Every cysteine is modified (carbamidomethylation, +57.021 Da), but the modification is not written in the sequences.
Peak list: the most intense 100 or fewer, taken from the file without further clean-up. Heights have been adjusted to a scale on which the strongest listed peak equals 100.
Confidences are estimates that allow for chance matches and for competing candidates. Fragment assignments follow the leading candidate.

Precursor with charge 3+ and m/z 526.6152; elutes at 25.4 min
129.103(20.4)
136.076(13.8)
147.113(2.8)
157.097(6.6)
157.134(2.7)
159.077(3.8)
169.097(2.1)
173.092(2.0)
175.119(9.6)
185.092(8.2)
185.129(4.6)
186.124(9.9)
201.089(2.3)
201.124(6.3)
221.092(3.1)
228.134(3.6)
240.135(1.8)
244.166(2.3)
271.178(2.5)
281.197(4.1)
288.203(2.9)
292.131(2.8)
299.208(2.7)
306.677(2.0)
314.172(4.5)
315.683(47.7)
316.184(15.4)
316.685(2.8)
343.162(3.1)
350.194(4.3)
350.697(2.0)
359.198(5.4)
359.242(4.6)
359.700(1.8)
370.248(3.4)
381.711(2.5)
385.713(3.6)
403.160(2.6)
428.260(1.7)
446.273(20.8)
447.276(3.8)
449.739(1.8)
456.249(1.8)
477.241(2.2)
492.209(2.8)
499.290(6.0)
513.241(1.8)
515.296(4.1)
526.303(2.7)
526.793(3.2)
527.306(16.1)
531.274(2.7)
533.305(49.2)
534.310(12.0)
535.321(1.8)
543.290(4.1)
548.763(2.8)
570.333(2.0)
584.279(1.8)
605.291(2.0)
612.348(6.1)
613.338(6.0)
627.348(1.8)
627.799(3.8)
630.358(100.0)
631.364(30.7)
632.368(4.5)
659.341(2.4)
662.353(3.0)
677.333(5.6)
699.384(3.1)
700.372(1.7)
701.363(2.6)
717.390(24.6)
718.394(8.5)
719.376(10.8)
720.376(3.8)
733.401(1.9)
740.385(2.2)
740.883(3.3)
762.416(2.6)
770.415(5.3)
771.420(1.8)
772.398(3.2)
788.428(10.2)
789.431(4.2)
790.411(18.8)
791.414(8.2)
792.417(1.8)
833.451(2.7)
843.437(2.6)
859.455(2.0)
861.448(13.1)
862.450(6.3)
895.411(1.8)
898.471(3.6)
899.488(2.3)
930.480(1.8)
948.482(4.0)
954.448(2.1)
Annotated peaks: y(6) at 630.358, y(5) at 533.305, y(6)^2 at 315.683, y(6) isotope at 631.364, y(7) at 717.390, y(4) at 446.273, b(8) at 790.411, y(6)^2 isotope at 316.184, Y immonium at 136.076, b(9) at 861.448, y(5) isotope at 534.310, b(7) at 719.376, y(8) at 788.428, b(2) at 186.124, y(1) at 175.119, y(7) isotope at 718.394, b(8) isotope at 791.414, int SP at 185.092, int SP-CO at 157.097, b(9) isotope at 862.450, y(6)-H2O at 612.348, b(5) at 499.290, y(7)^2 at 359.198, y(8)-H2O at 770.415, y(3) at 359.242, int LA at 185.129, int LAE at 314.172, y(6) 2nd isotope at 632.368, y(7)-H2O^2 at 350.194, y(8) isotope at 789.431, b(3)-H2O at 281.197, y(5)-H2O at 515.296, b(10) at 948.482, int AS at 159.077, b(7) isotope at 720.376, y(4) isotope at 447.276, y(10)-H2O at 898.471, y(8)-H2O^2 at 385.713, b(4) at 370.248, b(8)-H2O at 772.398, y(7)-H2O at 699.384, int YG at 221.092, int ASPS at 343.162, b(6) at 662.353, y(2) at 288.203, int YGA at 292.131, y(6)^2 2nd isotope at 316.685, a(9) at 833.451, int LA-CO at 157.134, b(3) at 299.208, y(11)-H2O^2 at 531.274, a(8) at 762.416, b(9)-H2O at 843.437, b(7)-H2O at 701.363, y(2)-NH3 at 271.178, int AE at 201.089, b(2)-NH3 at 169.097, y(6)-H2O^2 at 306.677, int AE-CO at 173.092, y(7)-H2O^2 isotope at 350.697, y(10)-H2O^2 at 449.739, y(8)-H2O isotope at 771.420, y(7)^2 isotope at 359.700, int PSSAI at 456.249, b(8) 2nd isotope at 792.417, y(4)-H2O at 428.260
Proposed sequence: GKLAEYGAASPSSAIR
Certainty: confident
Alternatives: none
PTMs: none
Chemical formula: C68H112N20O23
Theoretical neutral mass: 1576.8209 Da
Precursor error: +1.8 ppm
Explained intensity: 82%
Bonds covered: 14 of 15
Order not fixed by the main ion series: G1-K2

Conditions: Experimental condition: run type: standard. How were the ions fragmented? By HCD. These are synthetic peptides, not a digest.